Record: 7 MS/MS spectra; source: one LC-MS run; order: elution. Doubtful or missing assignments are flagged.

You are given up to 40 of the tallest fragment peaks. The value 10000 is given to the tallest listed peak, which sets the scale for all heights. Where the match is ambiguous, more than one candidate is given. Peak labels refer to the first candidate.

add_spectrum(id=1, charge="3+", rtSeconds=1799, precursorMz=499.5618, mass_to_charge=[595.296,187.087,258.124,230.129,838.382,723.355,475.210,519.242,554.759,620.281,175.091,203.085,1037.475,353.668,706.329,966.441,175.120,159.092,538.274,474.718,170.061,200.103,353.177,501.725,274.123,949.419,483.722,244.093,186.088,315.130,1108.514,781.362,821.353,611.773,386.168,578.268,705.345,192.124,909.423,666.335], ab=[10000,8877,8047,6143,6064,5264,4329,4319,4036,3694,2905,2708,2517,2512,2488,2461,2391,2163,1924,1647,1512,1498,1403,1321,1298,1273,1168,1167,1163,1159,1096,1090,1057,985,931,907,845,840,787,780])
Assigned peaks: y1 +R at 175.120, y4 +PH(+57.02)E at 595.296, y5 +Q at 723.355, y6 +D at 838.382, y7 +Q at 966.441, y7++ at 483.722, y8 +A at 1037.475, y8++ at 519.242, y9 +A at 1108.514, y9++ at 554.759, y10++ +M at 620.281, b2 +AW at 258.124, y4-NH3 at 578.268, y5-H2O at 705.345, y5-NH3 at 706.329, y5-H2O++ at 353.177, y5-NH3++ at 353.668, y6-NH3 at 821.353, y7-NH3 at 949.419, y7-H2O++ at 474.718, y7-NH3++ at 475.210, y10-NH3++ at 611.773, a2 at 230.129, internal MA-CO at 175.091, internal AQ at 200.103, internal MA at 203.085, internal QD at 244.093, internal MAA at 274.123, internal AQD at 315.130, internal AAQD at 386.168, imm W at 159.092
Leading candidate: AWMAAQDQPH(+57.02)ER
Est. probability: 60%
Alternative assignments: AWMAAQDQPHE(+57.02)R (confidence 15%)
Neutral mass: 1495.664 Da

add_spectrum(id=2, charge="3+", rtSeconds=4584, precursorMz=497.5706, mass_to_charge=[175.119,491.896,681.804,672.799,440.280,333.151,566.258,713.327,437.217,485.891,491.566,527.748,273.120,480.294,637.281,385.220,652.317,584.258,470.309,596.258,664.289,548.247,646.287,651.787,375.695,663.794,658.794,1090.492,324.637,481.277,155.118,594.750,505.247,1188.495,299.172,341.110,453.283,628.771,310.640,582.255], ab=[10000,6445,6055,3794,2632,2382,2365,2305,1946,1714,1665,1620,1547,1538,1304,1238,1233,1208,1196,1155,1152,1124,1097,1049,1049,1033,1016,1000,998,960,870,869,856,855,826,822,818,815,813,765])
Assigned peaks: y1 +R at 175.119, y3 +FD at 437.217, y4 +E at 566.258, y5 +F at 713.327, y9++ at 582.255, y10++ +Q at 646.287, y11++ +A at 681.804, b6++ at 333.151, b9++ +IFE at 527.748, b11++ +FD at 658.794, y2-NH3 at 273.120, y4-H2O at 548.247, y10-H2O++ at 637.281, y11-H2O++ at 672.799, b5-H2O at 480.294, b5-NH3 at 481.277, b6-NH3++ at 324.637, precursor-H2O+++ at 491.566, precursor-NH3+++ at 491.896, internal QLG at 299.172
Leading candidate: KAQLGEIFEFDR + a calcium ion in place of two protons (+37.947 Da) (site open)
Est. probability: 90%
Neutral mass: 1489.690 Da

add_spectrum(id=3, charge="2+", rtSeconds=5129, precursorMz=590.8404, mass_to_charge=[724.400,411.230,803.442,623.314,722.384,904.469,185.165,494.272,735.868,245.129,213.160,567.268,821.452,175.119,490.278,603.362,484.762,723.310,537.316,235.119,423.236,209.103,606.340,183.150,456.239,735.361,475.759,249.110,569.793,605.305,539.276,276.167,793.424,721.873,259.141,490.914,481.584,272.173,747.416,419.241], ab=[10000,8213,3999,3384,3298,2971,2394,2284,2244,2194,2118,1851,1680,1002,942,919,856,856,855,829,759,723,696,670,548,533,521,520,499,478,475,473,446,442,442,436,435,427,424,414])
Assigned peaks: y1 +R at 175.119, y2 +P at 272.173, y6 at 724.400, y7 +P at 821.452, y7++ at 411.230, y8++ +F at 484.762, b2 +LV at 213.160, y7-H2O at 803.442, y8-H2O++ at 475.759, a2 at 185.165, internal FP at 245.129
Leading candidate: LVFPEE(-18.01)VLPR
Est. probability: 45%
Alternative assignments: LVFPE(-18.01)EVLPR (confidence 45%)
Neutral mass: 1179.666 Da

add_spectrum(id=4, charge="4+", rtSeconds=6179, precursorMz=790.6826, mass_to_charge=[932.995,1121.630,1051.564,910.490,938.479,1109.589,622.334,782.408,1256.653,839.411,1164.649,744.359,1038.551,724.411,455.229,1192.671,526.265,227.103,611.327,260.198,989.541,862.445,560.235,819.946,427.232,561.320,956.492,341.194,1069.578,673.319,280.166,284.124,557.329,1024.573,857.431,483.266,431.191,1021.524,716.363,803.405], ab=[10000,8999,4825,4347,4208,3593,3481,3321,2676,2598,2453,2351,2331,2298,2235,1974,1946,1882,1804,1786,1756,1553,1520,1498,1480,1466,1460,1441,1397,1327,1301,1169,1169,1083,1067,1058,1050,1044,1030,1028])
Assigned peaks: -
Leading candidate: unassigned
Neutral mass: 3158.701 Da

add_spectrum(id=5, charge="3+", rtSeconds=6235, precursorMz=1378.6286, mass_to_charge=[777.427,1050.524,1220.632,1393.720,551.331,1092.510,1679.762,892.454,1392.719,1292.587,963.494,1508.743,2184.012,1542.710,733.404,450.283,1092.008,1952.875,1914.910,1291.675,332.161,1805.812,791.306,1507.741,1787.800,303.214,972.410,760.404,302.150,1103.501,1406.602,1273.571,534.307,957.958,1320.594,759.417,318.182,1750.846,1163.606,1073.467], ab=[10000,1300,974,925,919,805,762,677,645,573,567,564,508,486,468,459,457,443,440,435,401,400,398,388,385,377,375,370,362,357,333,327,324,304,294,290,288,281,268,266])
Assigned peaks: y2 +KR at 303.214, y3 +F at 450.283, y4 +T at 551.331, y6 +PE at 777.427, y7 +D at 892.454, y8 +A at 963.494, y9 +S at 1050.524, y10 +L at 1163.606, y11 +G at 1220.632, y12 +A at 1291.675, y13 +T at 1392.719, y14 +D at 1507.741, y16 +GW at 1750.846, y20++ at 1092.008, b3 +FLG at 318.182, b9 at 972.410, b10 +T at 1073.467, y4-NH3 at 534.307, y6-H2O at 759.417, y6-NH3 at 760.404, internal GPF at 302.150, internal PFS at 332.161, y20++ M+1 at 1092.510, y13 M+1 at 1393.720, y14 M+1 at 1508.743
Leading candidate: FLGPFSEGDTPAYLTGEFPGDYGWDTAGLSADPETFKR with a sodium ion in place of a proton (+21.982 Da) (unlocalised)
Est. probability: 40%
Neutral mass: 4132.864 Da

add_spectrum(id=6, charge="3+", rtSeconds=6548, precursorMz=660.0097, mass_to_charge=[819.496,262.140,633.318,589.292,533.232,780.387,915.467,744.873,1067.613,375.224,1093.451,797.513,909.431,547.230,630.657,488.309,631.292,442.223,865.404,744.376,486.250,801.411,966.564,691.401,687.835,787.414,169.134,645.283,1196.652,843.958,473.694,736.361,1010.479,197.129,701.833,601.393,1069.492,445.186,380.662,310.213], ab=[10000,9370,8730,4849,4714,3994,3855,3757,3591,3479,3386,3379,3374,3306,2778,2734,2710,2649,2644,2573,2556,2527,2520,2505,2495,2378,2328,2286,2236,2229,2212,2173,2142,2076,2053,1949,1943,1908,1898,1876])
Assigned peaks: -
Leading candidate: none found
Neutral mass: 1977.007 Da

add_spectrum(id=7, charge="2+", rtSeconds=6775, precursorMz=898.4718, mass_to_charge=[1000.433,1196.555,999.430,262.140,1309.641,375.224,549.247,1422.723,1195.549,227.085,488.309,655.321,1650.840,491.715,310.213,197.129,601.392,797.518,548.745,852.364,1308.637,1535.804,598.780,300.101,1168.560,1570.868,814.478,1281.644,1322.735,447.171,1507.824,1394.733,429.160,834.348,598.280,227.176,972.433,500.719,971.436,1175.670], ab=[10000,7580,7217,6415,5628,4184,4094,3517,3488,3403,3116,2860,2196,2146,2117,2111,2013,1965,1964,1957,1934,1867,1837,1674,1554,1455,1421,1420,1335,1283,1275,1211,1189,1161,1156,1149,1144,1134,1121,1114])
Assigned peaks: y2 +DK at 262.140, y3 +L at 375.224, y4 +L at 488.309, y5 +L at 601.392, y7 +PV at 797.518, b7 at 852.364, b8 +F at 999.430, b10 +PV at 1195.549, b11 +L at 1308.637, b2-H2O at 227.085, b7-H2O at 834.348, a8 at 971.436, internal PVL at 310.213, a8 M+1 at 972.433
Leading candidate: M(+15.99)PTFFE(-18.01)TFPVLLLDK
Est. probability: 20%
Alternative assignments: M(+15.99)PT(-18.01)FFETFPVLLLDK (confidence 5%); M(+15.99)PTFFET(-18.01)FPVLLLDK (confidence 5%)
Neutral mass: 1794.929 Da

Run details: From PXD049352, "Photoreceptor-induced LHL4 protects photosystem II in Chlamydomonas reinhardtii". organism=Chlamydomonas reinhardtii. The study examines how the LHC-like protein LHL4, induced by UV-B and blue light photoreceptor signalling in Chlamydomonas reinhardtii, protects photosystem II under light stress. Crosslinking mass spectrometry was applied to LHL4-containing blue native gel bands from thylakoids to map its interaction with monomeric photosystem II core complexes. Peptides were generated by digestion with trypsin. The spectra were recorded on Orbitrap Exploris 480.